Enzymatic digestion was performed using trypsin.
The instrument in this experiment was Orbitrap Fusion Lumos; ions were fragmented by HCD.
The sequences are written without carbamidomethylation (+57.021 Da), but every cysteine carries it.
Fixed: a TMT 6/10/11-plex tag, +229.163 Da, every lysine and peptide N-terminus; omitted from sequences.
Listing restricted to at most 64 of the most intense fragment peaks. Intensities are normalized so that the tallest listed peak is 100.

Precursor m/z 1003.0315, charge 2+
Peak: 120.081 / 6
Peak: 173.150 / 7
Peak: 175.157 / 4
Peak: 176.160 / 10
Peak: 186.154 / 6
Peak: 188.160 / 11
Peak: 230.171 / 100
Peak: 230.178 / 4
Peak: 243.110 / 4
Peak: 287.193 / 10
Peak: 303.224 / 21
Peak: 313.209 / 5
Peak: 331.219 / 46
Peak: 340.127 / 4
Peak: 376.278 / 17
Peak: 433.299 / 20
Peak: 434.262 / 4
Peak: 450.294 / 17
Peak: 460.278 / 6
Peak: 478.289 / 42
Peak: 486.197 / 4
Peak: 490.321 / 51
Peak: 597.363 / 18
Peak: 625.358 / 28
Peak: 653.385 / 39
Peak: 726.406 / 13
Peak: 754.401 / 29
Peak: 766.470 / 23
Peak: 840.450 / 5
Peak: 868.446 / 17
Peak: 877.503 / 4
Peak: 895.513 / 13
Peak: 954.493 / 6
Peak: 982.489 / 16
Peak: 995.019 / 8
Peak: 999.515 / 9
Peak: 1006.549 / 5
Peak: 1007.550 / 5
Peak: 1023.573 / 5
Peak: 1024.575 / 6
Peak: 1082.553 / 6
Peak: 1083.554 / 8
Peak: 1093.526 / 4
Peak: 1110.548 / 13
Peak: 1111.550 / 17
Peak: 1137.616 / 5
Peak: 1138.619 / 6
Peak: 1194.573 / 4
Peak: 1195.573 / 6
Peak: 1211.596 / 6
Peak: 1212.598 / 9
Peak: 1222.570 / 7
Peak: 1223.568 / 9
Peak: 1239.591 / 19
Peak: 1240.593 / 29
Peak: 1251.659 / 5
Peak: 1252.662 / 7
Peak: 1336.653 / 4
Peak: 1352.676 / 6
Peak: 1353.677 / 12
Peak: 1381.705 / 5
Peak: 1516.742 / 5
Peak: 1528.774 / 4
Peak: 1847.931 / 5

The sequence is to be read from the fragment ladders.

The precursor m/z of 1003.0315 at charge 2+ translates to a neutral mass of 2004.048 Da.

y ions read from the C-terminal end; the starting point is water plus a proton (19.018):
y1 376.278: +357.260 = K(+229.16)
y2 433.299: +57.021 = G
y3 490.321: +57.022 = G
y4 653.385: +163.064 = Y
y5 766.470: +113.085 = L/I
y6 895.513: +129.043 = E
y7 1023.573: +128.060 = Q
y8 1137.616: +114.043 = N
y9 1251.659: +114.043 = N
Remaining mass between the last y ion and MH+: 753.40 = an unresolved gap

We read the b series from the N-terminus, starting from a proton (1.007):
b1 331.219: +330.212 = T with the terminal +229.16
b2 478.289: +147.070 = F
b3 625.358: +147.069 = F
b4 754.401: +129.043 = E
b5 868.446: +114.045 = N
b6 982.489: +114.043 = N
b7 1110.548: +128.059 = Q
b8 1239.591: +129.043 = E
b9 1352.676: +113.085 = L/I

The sequence assigned to this spectrum is TFFENNQELYGGK, and its computed mass is 2004.036 Da. The steps do not tell L from I, so the letters chosen there are not shown by the ladders.

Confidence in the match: 99%
Assignments: immonium F at 120.08, whole tag at 230.17, int NQ at 243.11, a1 at 303.22, b1 at 331.22, y1 at 376.28, y2 at 433.30, a2 at 450.29, b2-H2O at 460.28, b2 at 478.29, int ENNQ at 486.20, y3 at 490.32, a3 at 597.36, b3 at 625.36, y4 at 653.39, a4 at 726.41, b4 at 754.40, y5 at 766.47, a5 at 840.45, b5 at 868.45, y6-H2O at 877.50, y6 at 895.51, a6 at 954.49, b6 at 982.49, y7-NH3 at 1006.55, y7-NH3+i at 1007.55, y7 at 1023.57, y7+i at 1024.58, a7 at 1082.55, a7+i at 1083.55, b7-NH3 at 1093.53, b7 at 1110.55, b7+i at 1111.55, y8 at 1137.62, y8+i at 1138.62, a8 at 1211.60, b8-NH3 at 1222.57, b8-NH3+i at 1223.57, b8 at 1239.59, y9 at 1251.66, b9 at 1352.68